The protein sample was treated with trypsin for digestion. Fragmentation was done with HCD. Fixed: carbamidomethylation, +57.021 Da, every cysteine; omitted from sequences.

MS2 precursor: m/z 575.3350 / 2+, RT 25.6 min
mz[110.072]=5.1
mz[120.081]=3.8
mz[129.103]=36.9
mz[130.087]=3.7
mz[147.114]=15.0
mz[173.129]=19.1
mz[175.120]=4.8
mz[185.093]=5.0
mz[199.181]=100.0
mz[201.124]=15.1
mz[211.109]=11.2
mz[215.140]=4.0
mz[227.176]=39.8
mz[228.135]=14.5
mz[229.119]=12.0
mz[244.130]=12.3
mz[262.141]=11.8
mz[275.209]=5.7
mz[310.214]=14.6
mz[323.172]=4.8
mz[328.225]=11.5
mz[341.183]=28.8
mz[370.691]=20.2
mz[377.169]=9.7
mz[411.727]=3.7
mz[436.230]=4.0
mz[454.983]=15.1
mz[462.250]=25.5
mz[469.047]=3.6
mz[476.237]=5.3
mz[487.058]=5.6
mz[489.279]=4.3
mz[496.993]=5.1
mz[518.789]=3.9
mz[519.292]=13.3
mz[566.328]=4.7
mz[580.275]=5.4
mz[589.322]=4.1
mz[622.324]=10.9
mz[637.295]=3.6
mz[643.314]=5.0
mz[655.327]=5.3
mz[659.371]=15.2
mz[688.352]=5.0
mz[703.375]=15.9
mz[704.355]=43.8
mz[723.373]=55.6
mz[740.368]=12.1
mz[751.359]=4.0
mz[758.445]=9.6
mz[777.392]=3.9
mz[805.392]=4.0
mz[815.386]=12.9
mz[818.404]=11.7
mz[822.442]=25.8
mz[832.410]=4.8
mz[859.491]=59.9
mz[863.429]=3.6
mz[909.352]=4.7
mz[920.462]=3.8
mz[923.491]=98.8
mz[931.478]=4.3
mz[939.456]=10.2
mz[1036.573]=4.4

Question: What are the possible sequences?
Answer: LITVTAM(ox)EKK [99%]

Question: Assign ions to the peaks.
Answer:
- a2, 199.181
- y8, 923.491
- y8-CH4SO, 859.491
- y6, 723.373
- b2, 227.176
- y1-H2O, 129.103
- y7, 822.442
- y8²⁺, 462.250
- internal TV-CO, 173.129
- y6-CH4SO, 659.371
- internal TV, 201.124
- y1, 147.114
- b3-H2O, 310.214
- b3, 328.225
- y5, 622.324
- y7-CH4SO, 758.445
- y2, 275.209
- precursor-H2O²⁺, 566.328
- y9, 1036.573
- internal IT, 215.140
- y9²⁺, 518.789
- y1-NH3, 130.087
- y7²⁺, 411.727